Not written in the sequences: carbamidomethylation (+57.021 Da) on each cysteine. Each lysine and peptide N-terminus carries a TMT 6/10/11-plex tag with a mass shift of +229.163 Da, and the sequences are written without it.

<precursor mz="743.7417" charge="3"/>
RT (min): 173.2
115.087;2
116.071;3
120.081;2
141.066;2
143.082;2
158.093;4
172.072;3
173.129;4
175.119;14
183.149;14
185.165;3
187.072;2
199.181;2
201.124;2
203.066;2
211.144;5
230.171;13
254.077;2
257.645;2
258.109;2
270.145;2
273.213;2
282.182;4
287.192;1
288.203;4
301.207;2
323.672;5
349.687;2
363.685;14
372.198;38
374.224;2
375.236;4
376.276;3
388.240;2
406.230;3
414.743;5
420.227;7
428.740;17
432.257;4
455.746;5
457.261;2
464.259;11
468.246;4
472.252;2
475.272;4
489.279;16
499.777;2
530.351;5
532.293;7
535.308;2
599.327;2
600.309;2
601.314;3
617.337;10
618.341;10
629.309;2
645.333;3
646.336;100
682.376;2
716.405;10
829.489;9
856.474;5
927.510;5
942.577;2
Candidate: GSTGNPLAADSSILVQGGSLR (0.99)
Formula: C91[13C]4H162N27[15N]O33; Monoisotopic mass: 2228.1964 Da; Mass error: +3.1 ppm; Explained intensity: 65%; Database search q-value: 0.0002; Order not shown by the fragments: P6-L7, A9-S12
Marked peaks: 175.119 is y1 | 288.203 is y2 | 375.236 is y3 | 432.257 is y4 | 489.279 is y5 | 617.337 is y6 | 716.405 is y7 | 829.489 is y8 | 942.577 is y9 | 287.192 is b1 | 374.224 is b2 | 475.272 is b3 | 532.293 is b4 | 646.336 is b5 | 856.474 is b7 | 927.510 is b8 | 158.093 is y1-NH3 | 472.252 is y5-NH3 | 599.327 is y6-H2O | 600.309 is y6-NH3 | 457.261 is b3-H2O | 629.309 is b5-NH3 | 618.341 is a5 | 115.087 is internal AA-CO | 143.082 is internal AA | 172.072 is internal GN | 173.129 is internal SI-CO | 183.149 is internal PL-CO | 187.072 is internal AD | 201.124 is internal SI | 203.066 is internal DS | 211.144 is internal PL | 258.109 is internal AAD | 282.182 is internal PLA | 468.246 is internal PLAAD | 230.171 is tag ion

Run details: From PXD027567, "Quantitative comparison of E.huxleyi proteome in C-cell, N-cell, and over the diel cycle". Derived from Emiliania huxleyi. Proteins were digested with trypsin. Recorded with HCD fragmentation (instrument: Q Exactive HF).